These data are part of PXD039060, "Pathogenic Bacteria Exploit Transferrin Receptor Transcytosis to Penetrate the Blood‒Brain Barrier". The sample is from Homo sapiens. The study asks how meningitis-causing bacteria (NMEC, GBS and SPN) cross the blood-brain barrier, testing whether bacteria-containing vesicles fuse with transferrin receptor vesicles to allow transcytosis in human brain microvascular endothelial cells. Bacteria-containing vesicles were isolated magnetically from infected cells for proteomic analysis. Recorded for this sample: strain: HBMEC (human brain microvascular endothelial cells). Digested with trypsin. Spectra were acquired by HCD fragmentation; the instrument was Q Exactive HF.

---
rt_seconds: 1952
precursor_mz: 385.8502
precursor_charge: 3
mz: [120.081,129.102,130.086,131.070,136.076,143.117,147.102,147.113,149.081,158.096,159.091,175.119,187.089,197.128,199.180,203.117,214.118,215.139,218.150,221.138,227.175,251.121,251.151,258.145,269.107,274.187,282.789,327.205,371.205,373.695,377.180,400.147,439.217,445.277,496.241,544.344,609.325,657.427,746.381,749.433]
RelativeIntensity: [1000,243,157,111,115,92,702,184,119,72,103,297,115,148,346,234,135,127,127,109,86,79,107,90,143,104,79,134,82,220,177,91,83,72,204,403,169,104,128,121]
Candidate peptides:
- FMMHLGYEK (confidence 0.99)
Modifications: none; Chemical formula: C53H78N12O13S2; Monoisotopic mass: 1154.5253 Da; Mass error: +3.0 ppm; Explained intensity: 38%; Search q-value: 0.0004; Measured neutral mass: 1154.529 Da
Interpreted peaks: y1 (147.113); y3 (439.217); y4 (496.241); y5 (609.325); y6 (746.381); y6^2 (373.695); y1-H2O (129.102); y1-NH3 (130.086); y2-H2O (258.145); a2 (251.121); int MMH (400.147); F immonium (120.081); Y immonium (136.076)